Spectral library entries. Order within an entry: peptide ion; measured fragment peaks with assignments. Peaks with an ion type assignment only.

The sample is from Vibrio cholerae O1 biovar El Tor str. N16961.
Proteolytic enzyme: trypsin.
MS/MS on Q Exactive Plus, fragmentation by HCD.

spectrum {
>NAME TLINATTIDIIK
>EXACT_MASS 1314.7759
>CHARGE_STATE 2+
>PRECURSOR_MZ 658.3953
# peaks
129.1019 , 147 = y1-H2O+
130.0859 , 49 = y1-NH3+
147.1123 , 110 = y1+
187.1435 , 999 = a2+
200.1389 , 38 = IN-CO internal
215.1384 , 665 = b2+
228.1336 , 135 = IN internal
260.1962 , 75 = y2+
299.1699 , 47 = INA internal
328.2225 , 50 = b3+
341.2176 , 56 = LIN internal
373.2793 , 76 = y3+
431.2128 , 51 = TTID internal
443.2456 , 41 = TIDI internal
488.3072 , 112 = y4+
601.3902 , 66 = y5+
702.4384 , 158 = y6+
803.4849 , 279 = y7+
874.5210 , 269 = y8+
971.5414 , 70 = y9-NH3+
988.5641 , 522 = y9+
1084.6255 , 50 = y10-NH3+
1101.6472 , 270 = y10+
}
Est. probability: 99%

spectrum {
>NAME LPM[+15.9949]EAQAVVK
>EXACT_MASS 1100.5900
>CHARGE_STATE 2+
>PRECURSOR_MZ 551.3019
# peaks
101.0710 , 29 = imm(Q)
129.1019 , 195 = y1-H2O+
130.0859 , 149 = y1-NH3+
147.1123 , 323 = y1+
183.1486 , 159 = a2+
211.1434 , 100 = b2+
228.1697 , 45 = y2-H2O+
245.0946 , 128 = PM[+15.9949] internal
246.1803 , 248 = y2+
345.2484 , 49 = y3+
374.1364 , 85 = PM[+15.9949]E internal
400.1810 , 23 = EAQA internal
414.2332 , 55 = y8-CH4SO++
416.2853 , 60 = y4+
445.1736 , 71 = PM[+15.9949]EA internal
446.2333 , 38 = y8++
462.7594 , 430 = y9-CH4SO++
485.7539 , 32 = y9-H2O++
494.7586 , 999 = y9++
519.3021 , 52 = precursor-CH4SO++
544.3455 , 55 = y5+
573.2318 , 79 = PM[+15.9949]EAQ internal
615.3800 , 185 = y6+
644.2673 , 156 = PM[+15.9949]EAQA internal
686.3148 , 44 = b6+
744.4274 , 334 = y7+
757.3508 , 97 = b7+
827.4591 , 293 = y8-CH4SO+
856.4222 , 48 = b8+
891.4570 , 295 = y8+
924.5116 , 93 = y9-CH4SO+
988.5099 , 70 = y9+
}
Est. probability: 99%

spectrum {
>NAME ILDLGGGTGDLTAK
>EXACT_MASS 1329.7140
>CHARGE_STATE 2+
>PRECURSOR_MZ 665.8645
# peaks
129.1019 , 202 = y1-H2O+
130.0859 , 83 = y1-NH3+
143.1175 , 130 = LG-CO internal
147.1124 , 178 = y1+
159.0759 , 54 = GT internal
171.1120 , 218 = LG internal
199.1798 , 691 = a2+
201.1227 , 208 = y2-NH3+
218.1499 , 67 = y2+
227.1744 , 347 = b2+
229.1168 , 120 = LD internal
286.1389 , 70 = DLG internal
319.1967 , 137 = y3+
342.2015 , 733 = b3+
399.2241 , 67 = LDLG internal
430.2062 , 63 = y10-NH3++
432.2797 , 155 = y4+
604.3304 , 96 = y6+
705.3760 , 74 = y7+
762.3969 , 153 = y8+
819.4188 , 313 = y9+
858.4297 , 62 = y10-H2O+
876.4388 , 999 = y10+
989.5215 , 316 = y11+
1086.5359 , 65 = y12-H2O+
1104.5493 , 632 = y12+
1217.6361 , 94 = y13+
}
Est. probability: 99%

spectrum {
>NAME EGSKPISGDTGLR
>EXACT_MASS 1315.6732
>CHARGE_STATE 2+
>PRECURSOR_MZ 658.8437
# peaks
158.0920 , 18 = y1-NH3+
175.1186 , 85 = y1+
183.1486 , 26 = PI-CO internal
198.1231 , 66 = SK-H2O internal
211.1434 , 15 = PI internal
216.1336 , 176 = SK internal
255.1434 , 23 = GSK-H2O internal
273.1552 , 19 = GSK internal
288.2016 , 22 = y2+
384.1863 , 51 = b4-H2O+
402.1947 , 22 = b4+
446.2709 , 163 = y4+
458.2464 , 26 = y9++
522.2924 , 34 = y10++
594.3239 , 50 = y12++
618.3197 , 53 = y6+
649.8377 , 215 = precursor-H2O++
705.3502 , 171 = y7+
818.4361 , 67 = y8+
853.4037 , 22 = b9-H2O+
871.4166 , 37 = b9+
897.4662 , 15 = y9-H2O+
898.4702 , 20 = y9-NH3+
915.4869 , 999 = y9+
}
Est. probability: 99%